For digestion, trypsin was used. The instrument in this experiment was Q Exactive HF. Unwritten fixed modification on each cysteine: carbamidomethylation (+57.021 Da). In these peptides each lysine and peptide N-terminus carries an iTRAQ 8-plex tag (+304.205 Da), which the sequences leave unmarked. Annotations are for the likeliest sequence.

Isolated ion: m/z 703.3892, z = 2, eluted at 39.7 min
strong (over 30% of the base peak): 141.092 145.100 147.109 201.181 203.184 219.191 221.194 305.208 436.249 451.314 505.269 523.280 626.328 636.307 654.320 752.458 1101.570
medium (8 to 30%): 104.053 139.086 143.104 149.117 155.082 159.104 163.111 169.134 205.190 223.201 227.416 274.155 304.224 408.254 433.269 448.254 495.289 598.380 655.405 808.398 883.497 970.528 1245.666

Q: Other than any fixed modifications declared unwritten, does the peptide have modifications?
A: No reportable modification.

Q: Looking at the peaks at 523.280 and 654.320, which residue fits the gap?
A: gap=131.040; residue=methionine (M); residue mass=131.040

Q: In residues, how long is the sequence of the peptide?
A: 7 residues.

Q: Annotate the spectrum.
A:
  104.053 Imm-M
  155.082 int PG
  305.208 tag ion
  408.254 a1+
  436.249 b1+
  451.314 y1+
  495.289 a2+
  505.269 b2-H2O+
  523.280 b2+
  598.380 y2+
  626.328 a3+
  636.307 b3-H2O+
  654.320 b3+
  655.405 y3+
  752.458 y4+
  808.398 b5+
  883.497 y5+
  970.528 y6+

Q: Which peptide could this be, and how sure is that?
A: MSMPGFK
Estimated confidence: 0.99